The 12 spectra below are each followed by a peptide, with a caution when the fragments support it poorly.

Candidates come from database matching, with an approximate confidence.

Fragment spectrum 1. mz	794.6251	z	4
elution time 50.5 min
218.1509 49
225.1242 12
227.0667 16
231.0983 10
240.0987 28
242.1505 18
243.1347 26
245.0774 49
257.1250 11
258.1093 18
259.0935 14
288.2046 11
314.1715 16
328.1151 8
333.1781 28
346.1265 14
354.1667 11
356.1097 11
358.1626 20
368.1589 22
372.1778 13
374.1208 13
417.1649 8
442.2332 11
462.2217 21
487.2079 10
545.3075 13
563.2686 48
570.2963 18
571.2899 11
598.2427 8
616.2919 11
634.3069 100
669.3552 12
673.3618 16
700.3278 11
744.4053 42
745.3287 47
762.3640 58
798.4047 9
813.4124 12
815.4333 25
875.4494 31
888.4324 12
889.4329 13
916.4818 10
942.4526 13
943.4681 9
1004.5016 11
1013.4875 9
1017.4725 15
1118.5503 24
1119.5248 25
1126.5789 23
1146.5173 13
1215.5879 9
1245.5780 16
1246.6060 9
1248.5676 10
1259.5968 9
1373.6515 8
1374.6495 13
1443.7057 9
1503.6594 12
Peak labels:
ion	m/z
y2	218.1509
y3	333.1781
y4	462.2217
y5	563.2686
y6	634.3069
y7	762.3640
y8	875.4494
y9	1004.5016
y10	1119.5248
y11	1248.5676
b3	314.1715
b4	442.2332
b5	570.2963
b6	669.3552
b7	798.4047
b12	1443.7057
y6-H2O	616.2919
y7-NH3	745.3287
y21-NH3++	1245.5780
internal-LE-H2O	225.1242
internal-ED-H2O	227.0667
internal-TE	231.0983
internal-EQ-H2O	240.0987
internal-QL	242.1505
internal-LE	243.1347
internal-ED	245.0774
internal-QQ	257.1250
internal-EQ	258.1093
internal-EE	259.0935
internal-TED-H2O	328.1151
internal-TED	346.1265
internal-LEE-H2O	354.1667
internal-EDE-H2O	356.1097
internal-VEE	358.1626
internal-LEE	372.1778
internal-EDE	374.1208
internal-ATED	417.1649
internal-ELED	487.2079
Suggested sequence: ALEQQVEEMRTQLEELEDELQATEDAK (about even, 55%); alternatively ALEQQVEEMK(fo)TQLEELEDELQATEDAK (less likely, 20%); alternatively ALEQQVEEMKT(fo)QLEELEDELQATEDAK (less likely, 10%)

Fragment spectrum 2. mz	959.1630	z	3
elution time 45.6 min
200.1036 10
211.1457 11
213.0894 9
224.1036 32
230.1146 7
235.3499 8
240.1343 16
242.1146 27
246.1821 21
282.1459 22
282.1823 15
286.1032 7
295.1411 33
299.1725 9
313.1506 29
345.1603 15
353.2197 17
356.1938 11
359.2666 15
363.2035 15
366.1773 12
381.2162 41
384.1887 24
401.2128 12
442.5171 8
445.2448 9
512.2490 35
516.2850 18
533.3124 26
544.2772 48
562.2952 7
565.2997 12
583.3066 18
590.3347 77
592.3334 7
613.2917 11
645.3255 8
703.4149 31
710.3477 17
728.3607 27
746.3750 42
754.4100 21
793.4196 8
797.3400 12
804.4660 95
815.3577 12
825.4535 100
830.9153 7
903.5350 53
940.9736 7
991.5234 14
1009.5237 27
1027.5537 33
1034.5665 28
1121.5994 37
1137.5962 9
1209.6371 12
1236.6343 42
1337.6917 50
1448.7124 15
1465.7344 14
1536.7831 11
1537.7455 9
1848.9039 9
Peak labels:
ion	m/z
y2	246.1821
y3	359.2666
y4	533.3124
y5	590.3347
y6	703.4149
y7	804.4660
y8	903.5350
y9	1034.5665
y10	1121.5994
y11	1236.6343
y12	1337.6917
y13	1465.7344
y14	1536.7831
y18	1848.9039
b6	583.3066
b7	746.3750
b10	1027.5537
y4-NH3	516.2850
y13-NH3	1448.7124
b3-H2O	282.1459
b6-H2O	565.2997
b7-H2O	728.3607
b10-H2O	1009.5237
internal-AQ	200.1036
internal-PL	211.1457
internal-PGS-H2O	224.1036
internal-QT	230.1146
internal-PGS	242.1146
internal-PLA	282.1823
internal-APGS	313.1506
internal-LGC(pam)	345.1603
internal-PPSV	381.2162
internal-PGSAA	384.1887
internal-YPLA	445.2448
internal-PGSAAQ	512.2490
internal-PPSVY	544.2772
Suggested sequence: TTPPSVYPLAPGSAAQTN(deam)SMVTLGC(pam)LVK (almost certain, 99%)
Molecular formula: C126H207N31O41S2; Precursor error: +5.7 ppm; Order not fixed by the main ion series: T1-V6, P8-A10, P11-A14, V27-K28

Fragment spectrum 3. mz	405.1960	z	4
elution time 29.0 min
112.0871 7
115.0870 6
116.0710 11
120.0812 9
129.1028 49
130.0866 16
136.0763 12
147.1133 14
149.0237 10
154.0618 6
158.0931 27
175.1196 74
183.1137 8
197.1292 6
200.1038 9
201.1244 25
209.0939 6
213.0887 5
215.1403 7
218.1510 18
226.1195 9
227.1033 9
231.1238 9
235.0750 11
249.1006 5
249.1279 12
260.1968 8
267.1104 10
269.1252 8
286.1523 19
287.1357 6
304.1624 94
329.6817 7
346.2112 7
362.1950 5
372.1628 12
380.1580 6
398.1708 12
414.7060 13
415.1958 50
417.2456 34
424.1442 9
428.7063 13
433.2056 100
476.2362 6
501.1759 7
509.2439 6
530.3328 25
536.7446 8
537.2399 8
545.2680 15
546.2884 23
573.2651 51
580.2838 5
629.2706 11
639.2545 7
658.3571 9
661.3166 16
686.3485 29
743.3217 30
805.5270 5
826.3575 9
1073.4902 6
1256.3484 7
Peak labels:
ion	m/z
y1	175.1196
y2	304.1624
y3	433.2056
y4	546.2884
y5	661.3166
b4	509.2439
b5	580.2838
b6	743.3217
b6++	372.1628
b7++	428.7063
b9++	536.7446
y1-NH3	158.0931
y2-H2O	286.1523
y2-NH3	287.1357
y3-H2O	415.1958
b2-NH3	226.1195
b3-H2O	362.1950
internal-IT-H2O	197.1292
internal-IT	215.1403
internal-AM(diox)	235.0750
internal-HE-H2O	249.1006
internal-HE	267.1104
internal-HEAM(diox)	501.1759
imm R-NH3	112.0871
Suggested sequence: NKHEAM(diox)ITDLEER (highly likely, 90%)
Molecular formula: C65H108N20O26S; Precursor error: +5.2 ppm; Protein's organism: Homo sapiens; Order not fixed by the main ion series: N1-E4

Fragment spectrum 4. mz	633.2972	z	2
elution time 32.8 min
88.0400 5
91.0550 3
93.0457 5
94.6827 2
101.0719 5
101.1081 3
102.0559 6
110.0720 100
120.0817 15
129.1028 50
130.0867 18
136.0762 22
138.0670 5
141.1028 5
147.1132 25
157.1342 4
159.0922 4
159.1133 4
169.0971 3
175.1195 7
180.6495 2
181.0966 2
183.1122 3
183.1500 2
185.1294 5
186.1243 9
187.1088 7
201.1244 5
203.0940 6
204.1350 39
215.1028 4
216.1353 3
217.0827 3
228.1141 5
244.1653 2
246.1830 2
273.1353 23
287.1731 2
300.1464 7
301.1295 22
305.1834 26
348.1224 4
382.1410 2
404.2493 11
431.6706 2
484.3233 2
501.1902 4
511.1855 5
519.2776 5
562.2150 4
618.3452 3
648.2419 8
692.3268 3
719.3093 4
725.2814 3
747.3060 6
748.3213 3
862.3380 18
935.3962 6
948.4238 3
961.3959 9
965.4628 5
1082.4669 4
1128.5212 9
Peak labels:
ion	m/z
y1	147.1132
y2	204.1350
y3	305.1834
y4	404.2493
y5	519.2776
y6	618.3452
y8	965.4628
y9	1128.5212
b2	301.1295
b4	648.2419
b5	747.3060
b6	862.3380
b6++	431.6706
b7	961.3959
y1-H2O	129.1028
y1-NH3	130.0867
y2-H2O	186.1243
y2-NH3	187.1088
y3-H2O	287.1731
y8-NH3	948.4238
b3-H2O	501.1902
a2	273.1353
internal-VT-H2O	183.1122
internal-VT	201.1244
internal-VD	215.1028
internal-YW(diox)	382.1410
internal-YW(diox)E	511.1855
internal-W(diox)EVD	562.2150
imm D	88.0400
imm K	101.1081
imm E	102.0559
imm H	110.0720
imm Y	136.0762
imm W	159.0922
Suggested sequence: HYW(diox)EVDVTGK (highly likely, 90%)
Molecular formula: C57H80N14O19; Precursor error: +5.9 ppm; Protein's organism: Homo sapiens; Order not fixed by the main ion series: W3-E4

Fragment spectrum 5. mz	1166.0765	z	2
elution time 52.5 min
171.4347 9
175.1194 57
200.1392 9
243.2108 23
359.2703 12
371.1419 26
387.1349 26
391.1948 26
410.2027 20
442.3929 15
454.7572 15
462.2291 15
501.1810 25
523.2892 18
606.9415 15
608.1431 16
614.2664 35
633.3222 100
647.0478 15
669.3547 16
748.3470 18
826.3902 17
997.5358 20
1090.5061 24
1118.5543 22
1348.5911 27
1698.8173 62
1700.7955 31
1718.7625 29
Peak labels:
ion	m/z
y1	175.1194
y3	391.1948
y5	633.3222
y6	748.3470
b5	669.3547
b8	997.5358
b14	1698.8173
b3-NH3	410.2027
b4-NH3	523.2892
Suggested sequence: (fo)-IRELESQISELQEDLESER (less likely, 35%)

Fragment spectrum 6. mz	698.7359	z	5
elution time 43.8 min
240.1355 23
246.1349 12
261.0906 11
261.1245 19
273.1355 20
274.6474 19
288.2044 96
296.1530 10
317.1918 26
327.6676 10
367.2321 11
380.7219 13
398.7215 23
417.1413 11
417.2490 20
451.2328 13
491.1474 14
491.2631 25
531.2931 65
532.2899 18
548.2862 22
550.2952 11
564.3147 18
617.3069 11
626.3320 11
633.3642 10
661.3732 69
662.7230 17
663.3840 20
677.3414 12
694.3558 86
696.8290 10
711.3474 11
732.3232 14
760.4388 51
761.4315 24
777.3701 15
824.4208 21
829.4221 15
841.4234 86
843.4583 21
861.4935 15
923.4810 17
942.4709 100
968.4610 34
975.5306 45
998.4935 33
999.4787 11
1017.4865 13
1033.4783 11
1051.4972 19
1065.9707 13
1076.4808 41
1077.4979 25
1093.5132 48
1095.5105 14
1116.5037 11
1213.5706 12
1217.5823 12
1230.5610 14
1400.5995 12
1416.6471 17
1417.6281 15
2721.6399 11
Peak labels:
ion	m/z
y4	564.3147
y7	923.4810
y11++	696.8290
b8	942.4709
b9	1116.5037
b10	1213.5706
b19++	1076.4808
y5-H2O	677.3414
Suggested sequence: ESNVQEVRC(pam)PVTVC(pam)GDVHGQFHDLMELFR selected as M+3 (about even, 40%); alternatively DANC(pam)SVM(ox)RFLRDLIHTGVANDHEEDFELR (less likely, 20%)
The evidence is split between these peptides.

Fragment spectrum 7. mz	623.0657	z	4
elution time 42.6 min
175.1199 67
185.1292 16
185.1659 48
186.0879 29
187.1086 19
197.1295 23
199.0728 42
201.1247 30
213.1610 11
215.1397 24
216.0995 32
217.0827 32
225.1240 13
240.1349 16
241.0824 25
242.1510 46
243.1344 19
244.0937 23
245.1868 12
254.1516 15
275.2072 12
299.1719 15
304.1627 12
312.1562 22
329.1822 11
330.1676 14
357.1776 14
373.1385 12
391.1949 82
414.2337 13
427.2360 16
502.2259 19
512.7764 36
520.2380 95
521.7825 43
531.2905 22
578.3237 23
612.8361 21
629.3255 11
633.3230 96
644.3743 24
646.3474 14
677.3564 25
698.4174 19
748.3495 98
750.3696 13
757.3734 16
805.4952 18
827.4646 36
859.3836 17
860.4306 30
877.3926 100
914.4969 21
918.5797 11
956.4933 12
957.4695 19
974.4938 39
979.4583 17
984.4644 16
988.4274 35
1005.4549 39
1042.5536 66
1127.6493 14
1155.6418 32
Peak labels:
ion	m/z
y1	175.1199
y2	304.1627
y3	391.1949
y4	520.2380
y5	633.3230
y6	748.3495
y7	877.3926
y8	1005.4549
b5	698.4174
b6	827.4646
b6++	414.2337
b7	914.4969
b8	1042.5536
b8++	521.7825
b9	1155.6418
b9++	578.3237
y4-H2O	502.2259
y7-H2O	859.3836
y8-NH3	988.4274
b8-H2O++	512.7764
b10-H2O++	612.8361
b11-H2O++	677.3564
a9	1127.6493
internal-ES-H2O	199.0728
internal-IS	201.1247
internal-EL-CO	215.1397
internal-SQ	216.0995
internal-ES	217.0827
internal-EL-H2O	225.1240
internal-QI	242.1510
internal-EL	243.1344
internal-LES-H2O	312.1562
internal-SQI	329.1822
internal-LES	330.1676
internal-QED	373.1385
Suggested sequence: K(cm)IRELESQISELQEDLESER (more likely than not, 75%)

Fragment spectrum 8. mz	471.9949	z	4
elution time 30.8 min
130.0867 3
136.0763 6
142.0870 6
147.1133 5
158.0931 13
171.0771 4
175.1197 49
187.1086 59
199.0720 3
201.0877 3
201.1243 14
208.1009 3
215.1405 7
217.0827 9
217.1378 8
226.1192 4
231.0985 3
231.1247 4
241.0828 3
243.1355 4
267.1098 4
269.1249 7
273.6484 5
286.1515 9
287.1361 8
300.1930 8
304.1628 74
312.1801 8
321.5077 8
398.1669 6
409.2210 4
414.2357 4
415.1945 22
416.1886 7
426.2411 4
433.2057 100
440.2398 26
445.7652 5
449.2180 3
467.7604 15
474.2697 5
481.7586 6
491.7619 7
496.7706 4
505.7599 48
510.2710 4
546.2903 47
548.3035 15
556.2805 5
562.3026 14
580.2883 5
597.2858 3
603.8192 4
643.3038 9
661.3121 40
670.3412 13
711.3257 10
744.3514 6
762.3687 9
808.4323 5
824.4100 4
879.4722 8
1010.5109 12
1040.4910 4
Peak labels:
ion	m/z
y1	175.1197
y2	304.1628
y3	433.2057
y4	546.2903
y4++	273.6484
y5	661.3121
y6	762.3687
b2	300.1930
b3	414.2357
b6	808.4323
b7	879.4722
b7++	440.2398
b8	1010.5109
b8++	505.7599
b9++	562.3026
b11++	670.3412
y1-NH3	158.0931
y2-H2O	286.1515
y2-NH3	287.1361
y3-H2O	415.1945
y3-H2O++	208.1009
y5-H2O	643.3038
y6-H2O	744.3514
b2-NH3++	142.0870
b10-H2O++	603.8192
internal-TD-H2O	199.0720
internal-EA	201.0877
internal-IT	215.1405
internal-TD	217.0827
internal-LE	243.1355
internal-HE	267.1098
Suggested sequence: LK(cm)NKHEAMITDLEER (more likely than not, 70%)

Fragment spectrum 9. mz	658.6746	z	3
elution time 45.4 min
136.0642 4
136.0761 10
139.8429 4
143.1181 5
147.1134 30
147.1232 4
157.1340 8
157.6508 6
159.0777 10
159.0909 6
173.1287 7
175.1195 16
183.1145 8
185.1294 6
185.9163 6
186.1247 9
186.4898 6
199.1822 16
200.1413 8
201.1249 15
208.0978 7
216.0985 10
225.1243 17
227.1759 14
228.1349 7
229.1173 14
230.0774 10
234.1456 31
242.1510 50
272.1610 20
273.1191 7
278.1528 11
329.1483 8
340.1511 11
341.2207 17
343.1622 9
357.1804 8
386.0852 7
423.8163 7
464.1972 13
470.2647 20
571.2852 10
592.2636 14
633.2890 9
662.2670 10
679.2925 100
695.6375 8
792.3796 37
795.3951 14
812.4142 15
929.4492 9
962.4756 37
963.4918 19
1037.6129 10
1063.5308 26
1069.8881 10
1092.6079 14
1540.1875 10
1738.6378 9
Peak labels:
ion	m/z
y1	147.1134
y2	234.1456
y4	464.1972
y5	592.2636
y6	679.2925
y6++	340.1511
y7	792.3796
y9	962.4756
y10	1063.5308
b2	242.1510
b3	341.2207
b4	470.2647
b7	812.4142
y6-NH3	662.2670
b2-NH3	225.1243
b7-NH3	795.3951
internal-TG	159.0777
internal-VT-CO	173.1287
internal-VT-H2O	183.1145
internal-LL-CO	199.1822
internal-QV-CO	200.1413
internal-VT	201.1249
internal-SQ	216.0985
internal-LL	227.1759
internal-QV	228.1349
internal-VE	229.1173
internal-DN	230.0774
internal-TGL	272.1610
internal-DNV	329.1483
internal-LDN	343.1622
internal-QVE	357.1804
Suggested sequence: LQVELDNVTGLLSQS(fo)DSK (highly likely, 85%)
Molecular formula: C83H140N22O33; Precursor error: +3.4 ppm; Protein's organism: Homo sapiens; Order not fixed by the main ion series: L1-Q2, L5-N7, G10-L11, S15-D16

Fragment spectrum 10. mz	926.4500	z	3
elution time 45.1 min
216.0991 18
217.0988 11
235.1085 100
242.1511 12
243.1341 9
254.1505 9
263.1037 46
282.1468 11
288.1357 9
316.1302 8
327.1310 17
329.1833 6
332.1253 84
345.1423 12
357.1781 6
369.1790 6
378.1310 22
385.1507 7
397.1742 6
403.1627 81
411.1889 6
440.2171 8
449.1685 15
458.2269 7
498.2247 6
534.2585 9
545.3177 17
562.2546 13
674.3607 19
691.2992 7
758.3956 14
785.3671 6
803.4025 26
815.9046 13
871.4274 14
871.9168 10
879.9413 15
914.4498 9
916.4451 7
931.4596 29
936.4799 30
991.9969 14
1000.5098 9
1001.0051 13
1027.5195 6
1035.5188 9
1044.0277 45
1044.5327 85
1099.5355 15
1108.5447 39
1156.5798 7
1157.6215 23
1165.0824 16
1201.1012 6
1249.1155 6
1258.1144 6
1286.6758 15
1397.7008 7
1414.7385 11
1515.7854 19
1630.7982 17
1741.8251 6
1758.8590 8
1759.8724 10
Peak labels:
ion	m/z
y4	545.3177
y5	674.3607
y6	803.4025
y7	931.4596
y8	1044.5327
y9	1157.6215
y10	1286.6758
y11	1414.7385
y12	1515.7854
y12++	758.3956
y13	1630.7982
y13++	815.9046
y14	1758.8590
y14++	879.9413
y15++	936.4799
y16++	1000.5098
y17++	1044.0277
y18++	1108.5447
y19++	1165.0824
y21++	1258.1144
b2	263.1037
b3	378.1310
b4	449.1685
b5	562.2546
b6	691.2992
y7-NH3	914.4498
y8-NH3	1027.5195
y11-NH3	1397.7008
y14-NH3	1741.8251
y14-NH3++	871.4274
y16-NH3++	991.9969
y17-NH3++	1035.5188
y18-H2O++	1099.5355
y19-NH3++	1156.5798
y21-H2O++	1249.1155
a2	235.1085
a5	534.2585
internal-SQ	216.0991
internal-QL	242.1511
internal-LE	243.1341
internal-ESQ-H2O	327.1310
internal-SQL	329.1833
internal-ESQ	345.1423
internal-LQD	357.1781
internal-LESQ	458.2269
y16++ iso1	1001.0051
y14 iso1	1759.8724
Suggested sequence: DFS(fo)ALESQLQDTQELLQEENRQK (highly likely, 85%)
Molecular formula: C116H185N33O46; Precursor error: +4.7 ppm; Protein's organism: Homo sapiens; Order not fixed by the main ion series: D1-F2, N20-K23

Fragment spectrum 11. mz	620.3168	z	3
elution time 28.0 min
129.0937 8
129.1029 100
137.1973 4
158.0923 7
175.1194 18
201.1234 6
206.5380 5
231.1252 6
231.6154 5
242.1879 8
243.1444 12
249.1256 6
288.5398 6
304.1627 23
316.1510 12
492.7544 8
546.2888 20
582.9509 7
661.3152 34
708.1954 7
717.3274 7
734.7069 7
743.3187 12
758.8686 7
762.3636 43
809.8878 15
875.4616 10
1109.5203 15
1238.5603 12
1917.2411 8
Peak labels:
ion	m/z
y1	175.1194
y2	304.1627
y4	546.2888
y5	661.3152
y6	762.3636
y7	875.4616
y9	1109.5203
y10	1238.5603
b2	242.1879
b8++	492.7544
y1-NH3	158.0923
internal-KN	243.1444
Suggested sequence: LKNKHEAM(diox)ITDLEER (highly likely, 85%)
Molecular formula: C77H131N23O28S; Precursor error: +1.7 ppm; Protein's organism: Homo sapiens; Order not fixed by the main ion series: L1-K2, N3-H5, A7-M8, L12-E13

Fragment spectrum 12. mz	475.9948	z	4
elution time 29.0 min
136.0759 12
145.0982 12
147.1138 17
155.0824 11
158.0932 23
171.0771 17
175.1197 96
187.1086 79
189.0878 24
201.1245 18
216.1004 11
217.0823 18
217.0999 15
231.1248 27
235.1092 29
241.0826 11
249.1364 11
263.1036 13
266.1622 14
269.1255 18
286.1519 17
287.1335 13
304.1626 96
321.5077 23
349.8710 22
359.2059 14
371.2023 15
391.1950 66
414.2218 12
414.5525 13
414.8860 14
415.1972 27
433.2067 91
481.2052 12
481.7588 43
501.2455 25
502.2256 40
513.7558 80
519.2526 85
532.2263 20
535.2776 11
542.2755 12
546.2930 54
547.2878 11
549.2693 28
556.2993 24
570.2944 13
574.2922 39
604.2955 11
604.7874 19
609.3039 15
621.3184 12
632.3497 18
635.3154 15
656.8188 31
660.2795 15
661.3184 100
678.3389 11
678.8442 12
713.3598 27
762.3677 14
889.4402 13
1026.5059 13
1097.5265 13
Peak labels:
ion	m/z
y1	175.1197
y2	304.1626
y3	433.2067
y4	546.2930
y5	661.3184
y6	762.3677
b8	1026.5059
b8++	513.7558
b9++	570.2944
b10+++	414.2218
b11++	678.3389
y1-NH3	158.0932
y2-H2O	286.1519
y2-NH3	287.1335
y3-H2O	415.1972
b10+++ iso1	414.5525
b10+++ iso2	414.8860
b11++ iso1	678.8442
Suggested sequence: LK(cm)NKHEAM(ox)ITDLEER (less likely, 35%); alternatively LKNK(cm)HEAM(ox)ITDLEER (less likely, 35%)
These differ only in where the modification sits.

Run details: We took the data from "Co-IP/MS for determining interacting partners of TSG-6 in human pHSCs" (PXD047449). This sample is of Homo sapiens origin. Recorded for this sample: material: primary hepatic stellate cells; treatment: vehicle (PBS); time: 2 h; extract: anti-His tag co-immunoprecipitation. Proteins were proteolysed with trypsin. MS/MS on Orbitrap Fusion, fragmentation by HCD.